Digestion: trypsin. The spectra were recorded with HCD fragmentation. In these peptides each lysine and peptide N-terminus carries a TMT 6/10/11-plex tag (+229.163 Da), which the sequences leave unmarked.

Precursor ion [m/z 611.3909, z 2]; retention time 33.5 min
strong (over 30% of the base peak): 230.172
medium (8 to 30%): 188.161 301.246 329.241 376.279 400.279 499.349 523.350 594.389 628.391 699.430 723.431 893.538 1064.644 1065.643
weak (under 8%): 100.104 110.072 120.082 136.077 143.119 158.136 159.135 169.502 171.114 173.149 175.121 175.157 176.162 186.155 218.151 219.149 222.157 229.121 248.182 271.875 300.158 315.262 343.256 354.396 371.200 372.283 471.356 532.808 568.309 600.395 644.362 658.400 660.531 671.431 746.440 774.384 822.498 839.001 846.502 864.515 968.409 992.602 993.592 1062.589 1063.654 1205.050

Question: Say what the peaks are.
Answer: y1 = 376.279, y2 = 523.350, y3 = 594.389, y4 = 723.431, y5 = 822.498, y6 = 893.538, b1 = 329.241, b2 = 400.279, b3 = 499.349, b4 = 628.391, b5 = 699.430, b6 = 846.502, a1 = 301.246, a2 = 372.283, a3 = 471.356, a4 = 600.395, a5 = 671.431, internal-AV-CO = 143.119, internal-AV = 171.114, internal-VE = 229.121, internal-AVE = 300.158, immonium F = 120.082, cleaved tag = 230.172

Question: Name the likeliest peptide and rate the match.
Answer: VAVEAFK
Conf.: 99%
Alternatives: nothing close

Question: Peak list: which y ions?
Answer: y1, y2, y3, y4, y5 and y6.

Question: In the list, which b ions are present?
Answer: b1, b2, b3, b4, b5 and b6.

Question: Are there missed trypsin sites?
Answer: It has none.